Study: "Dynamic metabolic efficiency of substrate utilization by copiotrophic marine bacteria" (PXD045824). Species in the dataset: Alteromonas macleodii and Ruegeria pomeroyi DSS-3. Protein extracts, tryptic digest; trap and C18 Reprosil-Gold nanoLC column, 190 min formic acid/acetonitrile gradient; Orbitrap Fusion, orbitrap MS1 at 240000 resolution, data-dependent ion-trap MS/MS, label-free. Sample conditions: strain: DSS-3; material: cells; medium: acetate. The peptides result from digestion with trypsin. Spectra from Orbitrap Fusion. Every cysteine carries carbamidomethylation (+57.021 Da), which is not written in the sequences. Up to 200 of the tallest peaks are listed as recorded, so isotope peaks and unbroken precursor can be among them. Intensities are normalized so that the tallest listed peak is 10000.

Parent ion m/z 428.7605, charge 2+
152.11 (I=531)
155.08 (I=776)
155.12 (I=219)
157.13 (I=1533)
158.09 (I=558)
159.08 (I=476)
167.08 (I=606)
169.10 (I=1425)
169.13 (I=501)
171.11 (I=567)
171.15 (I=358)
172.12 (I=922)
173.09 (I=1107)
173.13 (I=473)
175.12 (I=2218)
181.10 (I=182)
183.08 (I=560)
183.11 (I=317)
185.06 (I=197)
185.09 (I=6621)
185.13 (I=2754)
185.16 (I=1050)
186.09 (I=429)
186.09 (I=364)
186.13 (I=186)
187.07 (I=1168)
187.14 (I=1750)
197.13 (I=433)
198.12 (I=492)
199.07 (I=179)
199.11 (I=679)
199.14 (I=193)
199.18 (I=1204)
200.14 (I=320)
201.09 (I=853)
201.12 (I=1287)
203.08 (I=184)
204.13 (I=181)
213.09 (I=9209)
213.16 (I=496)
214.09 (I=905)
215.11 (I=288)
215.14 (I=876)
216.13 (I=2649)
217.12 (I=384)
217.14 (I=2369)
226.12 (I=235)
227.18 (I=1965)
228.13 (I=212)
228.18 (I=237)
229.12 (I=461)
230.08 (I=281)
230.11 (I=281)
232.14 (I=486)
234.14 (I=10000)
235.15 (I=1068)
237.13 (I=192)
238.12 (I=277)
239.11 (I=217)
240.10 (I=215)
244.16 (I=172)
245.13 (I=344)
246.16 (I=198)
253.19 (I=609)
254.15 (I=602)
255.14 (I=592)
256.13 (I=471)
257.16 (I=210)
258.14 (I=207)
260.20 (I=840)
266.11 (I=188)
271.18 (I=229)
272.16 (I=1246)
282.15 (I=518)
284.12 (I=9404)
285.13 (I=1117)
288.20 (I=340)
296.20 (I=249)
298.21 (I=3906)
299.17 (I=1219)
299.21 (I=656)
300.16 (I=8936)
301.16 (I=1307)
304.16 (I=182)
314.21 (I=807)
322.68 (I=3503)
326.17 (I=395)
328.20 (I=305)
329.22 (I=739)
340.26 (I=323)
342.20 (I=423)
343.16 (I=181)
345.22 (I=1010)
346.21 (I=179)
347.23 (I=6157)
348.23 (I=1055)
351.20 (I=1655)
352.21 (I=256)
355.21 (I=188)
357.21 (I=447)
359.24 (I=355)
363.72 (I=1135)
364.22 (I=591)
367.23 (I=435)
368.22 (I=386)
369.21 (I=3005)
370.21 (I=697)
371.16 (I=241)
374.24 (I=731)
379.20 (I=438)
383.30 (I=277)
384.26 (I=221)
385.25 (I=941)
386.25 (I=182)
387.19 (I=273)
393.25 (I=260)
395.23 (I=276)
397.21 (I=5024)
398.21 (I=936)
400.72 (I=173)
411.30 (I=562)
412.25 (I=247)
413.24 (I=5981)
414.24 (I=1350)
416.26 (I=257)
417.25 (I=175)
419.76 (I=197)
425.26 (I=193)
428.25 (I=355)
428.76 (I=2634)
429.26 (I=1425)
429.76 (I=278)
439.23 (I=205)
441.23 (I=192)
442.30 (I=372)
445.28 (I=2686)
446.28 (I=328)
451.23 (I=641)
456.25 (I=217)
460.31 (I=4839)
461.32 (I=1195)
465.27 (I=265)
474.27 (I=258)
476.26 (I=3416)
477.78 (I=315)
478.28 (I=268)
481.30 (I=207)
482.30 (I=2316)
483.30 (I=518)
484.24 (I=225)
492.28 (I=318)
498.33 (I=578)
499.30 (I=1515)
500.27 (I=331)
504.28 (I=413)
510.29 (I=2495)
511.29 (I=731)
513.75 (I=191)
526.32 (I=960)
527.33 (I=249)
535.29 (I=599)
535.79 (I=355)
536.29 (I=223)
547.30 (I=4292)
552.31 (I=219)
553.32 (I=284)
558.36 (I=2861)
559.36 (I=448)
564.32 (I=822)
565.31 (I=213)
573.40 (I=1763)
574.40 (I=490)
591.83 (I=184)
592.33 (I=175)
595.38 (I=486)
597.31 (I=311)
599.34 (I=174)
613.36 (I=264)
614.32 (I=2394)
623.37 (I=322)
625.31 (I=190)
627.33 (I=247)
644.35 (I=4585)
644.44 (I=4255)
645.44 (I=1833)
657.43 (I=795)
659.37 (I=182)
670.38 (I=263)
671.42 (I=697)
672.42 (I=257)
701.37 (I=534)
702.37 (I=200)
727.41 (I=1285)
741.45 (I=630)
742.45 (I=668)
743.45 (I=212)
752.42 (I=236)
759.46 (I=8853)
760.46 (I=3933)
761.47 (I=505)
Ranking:
  PDAILLSK (99%)
PTMs: none
Molecular formula: C39H69N9O12
Cleavages seen: 6 of 7
Organism: Ruegeria pomeroyi
Annotation: 157.13 int AI-CO, 159.08 int DA-CO, 173.13 int LS-CO, 183.11 int LS-H2O, 185.09 a2, 185.13 int AI, 187.07 int DA, 199.18 int IL-CO, 201.12 int LS, 213.09 b2, 214.09 b2 13C, 216.13 y2-H2O, 217.12 y2-NH3, 227.18 int IL, 228.18 int IL 13C, 234.14 y2, 235.15 y2 13C, 256.13 a3, 266.11 b3-H2O, 284.12 b3, 285.13 b3 13C, 298.21 int AIL, 299.21 int AIL 13C, 300.16 int DAI, 301.16 int DAI 13C, 314.21 y6-NH3 2+, 329.22 y3-H2O, 340.26 int ILL, 347.23 y3, 348.23 y3 13C, 369.21 a4, 370.21 a4 13C, 379.20 b4-H2O, 397.21 b4, 398.21 b4 13C, 411.30 int AILL, 413.24 int DAIL, 414.24 int DAIL 13C, 419.76 prec-H2O 2+, 428.76 prec 2+, 429.26 prec 2+ 13C, 429.76 prec 2+ 13C2, 460.31 y4, 461.32 y4 13C, 482.30 a5, 483.30 a5 13C, 492.28 b5-H2O, 510.29 b5, 511.29 b5 13C, 573.40 y5, 574.40 y5 13C, 595.38 a6, 623.37 b6, 644.44 y6, 645.44 y6 13C, 741.45 y7-H2O, 759.46 y7, 760.46 y7 13C, 761.47 y7 13C2
Likely interfering peptide: KLVEEALSAAQK [z=3] - 346.21 y3, 417.25 y4, 504.28 y5, 599.34 b5, 670.38 b6